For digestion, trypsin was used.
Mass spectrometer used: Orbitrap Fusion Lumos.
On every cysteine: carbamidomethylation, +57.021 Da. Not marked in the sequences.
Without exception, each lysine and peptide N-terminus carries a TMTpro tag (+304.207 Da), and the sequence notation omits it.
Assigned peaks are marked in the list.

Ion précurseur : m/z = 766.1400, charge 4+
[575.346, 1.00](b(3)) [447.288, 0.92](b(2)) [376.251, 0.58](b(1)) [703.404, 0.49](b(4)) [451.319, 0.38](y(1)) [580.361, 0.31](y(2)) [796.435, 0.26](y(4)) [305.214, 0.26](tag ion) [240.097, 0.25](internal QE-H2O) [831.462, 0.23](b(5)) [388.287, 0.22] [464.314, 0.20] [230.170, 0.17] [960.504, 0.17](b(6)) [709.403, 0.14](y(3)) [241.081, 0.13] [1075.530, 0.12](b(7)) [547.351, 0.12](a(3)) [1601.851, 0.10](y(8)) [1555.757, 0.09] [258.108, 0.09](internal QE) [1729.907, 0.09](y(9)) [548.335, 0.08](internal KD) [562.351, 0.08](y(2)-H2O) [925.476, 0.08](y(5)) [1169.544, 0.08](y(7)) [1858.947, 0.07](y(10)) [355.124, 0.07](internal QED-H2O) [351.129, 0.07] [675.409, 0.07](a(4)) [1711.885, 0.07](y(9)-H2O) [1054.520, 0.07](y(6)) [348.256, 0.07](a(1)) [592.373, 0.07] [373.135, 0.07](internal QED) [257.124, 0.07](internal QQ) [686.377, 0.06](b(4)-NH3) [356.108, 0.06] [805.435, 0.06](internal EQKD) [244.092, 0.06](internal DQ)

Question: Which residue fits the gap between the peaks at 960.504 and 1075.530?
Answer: With a residue mass of 115.027, aspartate (D) matches the gap of 115.026.

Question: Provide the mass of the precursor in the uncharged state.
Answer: First m/z − 1.00728, then × 4: 3060.531 Da.

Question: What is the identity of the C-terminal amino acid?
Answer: That is lysine (K).

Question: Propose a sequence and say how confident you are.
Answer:
1. AAQQQEDQEQKDEESEEK (99%)

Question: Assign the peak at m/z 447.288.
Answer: Peak m/z 447.288 -> b(2): the first 2 residues (AA), charge 1+.